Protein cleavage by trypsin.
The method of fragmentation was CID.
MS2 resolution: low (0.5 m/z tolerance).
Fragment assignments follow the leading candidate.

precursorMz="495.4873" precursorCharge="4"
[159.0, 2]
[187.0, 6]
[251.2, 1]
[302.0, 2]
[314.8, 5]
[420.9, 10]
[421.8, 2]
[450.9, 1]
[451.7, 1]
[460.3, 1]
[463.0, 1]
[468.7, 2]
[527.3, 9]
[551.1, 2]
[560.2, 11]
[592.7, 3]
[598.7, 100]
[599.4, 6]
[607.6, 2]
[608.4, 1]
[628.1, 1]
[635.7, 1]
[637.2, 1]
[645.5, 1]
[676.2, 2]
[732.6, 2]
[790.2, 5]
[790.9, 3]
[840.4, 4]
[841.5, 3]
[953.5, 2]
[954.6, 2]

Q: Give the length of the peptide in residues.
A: Its length is 17 residues.

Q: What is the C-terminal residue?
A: K = lysine.

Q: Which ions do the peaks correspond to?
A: 187.0 b2, 314.8 y5^2+, 420.9 y7^2+, 527.3 y13^3+, 560.2 y14^3+, 598.7 y15^3+, 607.6 y10^2+, 732.6 y12^2+, 790.2 y13^2+, 840.4 y7

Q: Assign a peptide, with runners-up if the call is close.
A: GEDVDLHLFLPDC[Carbamidomethyl]HPSK 99%